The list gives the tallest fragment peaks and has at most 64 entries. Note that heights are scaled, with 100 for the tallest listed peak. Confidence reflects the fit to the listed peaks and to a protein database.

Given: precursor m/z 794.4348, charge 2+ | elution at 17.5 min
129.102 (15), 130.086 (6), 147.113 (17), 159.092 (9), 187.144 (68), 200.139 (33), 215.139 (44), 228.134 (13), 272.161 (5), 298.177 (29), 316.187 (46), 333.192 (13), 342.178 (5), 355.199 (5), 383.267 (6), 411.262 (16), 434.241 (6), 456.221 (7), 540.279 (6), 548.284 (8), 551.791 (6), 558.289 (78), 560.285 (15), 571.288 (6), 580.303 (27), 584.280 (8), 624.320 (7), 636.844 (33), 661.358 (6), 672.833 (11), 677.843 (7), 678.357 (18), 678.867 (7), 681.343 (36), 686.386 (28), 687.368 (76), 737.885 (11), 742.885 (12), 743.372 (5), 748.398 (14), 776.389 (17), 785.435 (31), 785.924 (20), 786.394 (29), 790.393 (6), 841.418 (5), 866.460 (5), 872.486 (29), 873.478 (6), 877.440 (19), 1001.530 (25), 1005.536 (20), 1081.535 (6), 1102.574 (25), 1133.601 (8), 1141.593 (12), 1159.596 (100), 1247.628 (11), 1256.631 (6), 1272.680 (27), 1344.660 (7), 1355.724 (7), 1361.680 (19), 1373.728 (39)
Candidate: TITIGTESVKPGQEK - 0.99
Modifications: none | Error: +2.2 ppm | Bonds covered: 9 of 14 | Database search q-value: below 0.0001 | Protein match: Succinylglutamate desuccinylase/aspartoacylase (Celly_1404, F0RHW7) | Protein's organism: Cellulophaga lytica | Measured neutral mass: 1586.855 Da | Residues the ladder does not order: T1-I2, S8-V9, P11-E14
Fragment ions:
  129.102 y1-H2O+
  130.086 y1-NH3+
  147.113 y1+
  187.144 a2+
  215.139 b2+
  272.161 int TIG
  298.177 b3-H2O+
  316.187 b3+
  411.262 b4-H2O+
  540.279 y5-H2O+
  551.791 y10++
  558.289 y5+
  580.303 y11++
  636.844 y12++
  678.357 y13-H2O++
  686.386 y6+
  687.368 y13++
  785.435 p-H2O++
  785.924 p-NH3++
  872.486 y8+
  1001.530 y9+
  1102.574 y10+
  1141.593 y11-H2O+
  1159.596 y11+
  1272.680 y12+
  1355.724 y13-H2O+
  1373.728 y13+

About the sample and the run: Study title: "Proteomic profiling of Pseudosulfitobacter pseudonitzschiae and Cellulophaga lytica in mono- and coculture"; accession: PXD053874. Species in the dataset: Cellulophaga lytica and Pseudosulfitobacter pseudonitzschiae. Sample details: material: cells from agar colonies; medium: RMAR agar (1.2% agar). The enzyme used for digestion was trypsin. The mass spectrometer used was Orbitrap Exploris 480, with HCD as the fragmentation method.